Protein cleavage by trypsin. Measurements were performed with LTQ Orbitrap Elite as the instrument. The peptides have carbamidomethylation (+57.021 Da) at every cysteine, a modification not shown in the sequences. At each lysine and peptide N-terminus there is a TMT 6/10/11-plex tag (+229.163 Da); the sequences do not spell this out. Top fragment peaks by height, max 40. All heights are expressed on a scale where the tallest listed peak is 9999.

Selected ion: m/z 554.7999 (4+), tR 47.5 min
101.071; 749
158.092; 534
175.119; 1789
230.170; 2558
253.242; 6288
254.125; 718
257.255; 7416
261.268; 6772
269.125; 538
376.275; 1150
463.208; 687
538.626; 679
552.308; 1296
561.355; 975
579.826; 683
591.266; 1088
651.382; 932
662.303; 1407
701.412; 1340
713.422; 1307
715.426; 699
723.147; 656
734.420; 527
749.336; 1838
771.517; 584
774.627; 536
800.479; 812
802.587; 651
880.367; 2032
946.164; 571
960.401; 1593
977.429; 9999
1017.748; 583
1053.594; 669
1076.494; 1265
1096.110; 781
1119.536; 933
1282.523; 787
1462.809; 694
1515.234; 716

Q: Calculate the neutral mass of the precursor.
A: With 1.00728 as the proton mass, (m/z − 1.00728) × 4 = 2215.170 Da.

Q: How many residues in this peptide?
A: Number of residues: 15.

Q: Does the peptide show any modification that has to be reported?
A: Negative.

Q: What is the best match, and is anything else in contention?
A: KAPDNRVPMSAQCQR, confident, 99%

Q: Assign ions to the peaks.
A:
immonium Q 101.071
y1-NH3 158.092
y1 175.119
cleaved tag 230.170
y3 463.208
y4 591.266
y5 662.303
y6 749.336
y8-NH3 960.401
y8 977.429
y9 1076.494

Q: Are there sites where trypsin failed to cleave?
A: 2 found, after K1 and R6.

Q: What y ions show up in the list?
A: y1, y3, y4, y5, y6, y8 and y9.

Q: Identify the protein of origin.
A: Golgi apparatus protein 1 (MGAL_10B091160, A0A8B6HJY5), residues 470 to 484.

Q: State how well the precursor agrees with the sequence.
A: The error is -0.7 ppm, given a calculated m/z of 554.8003.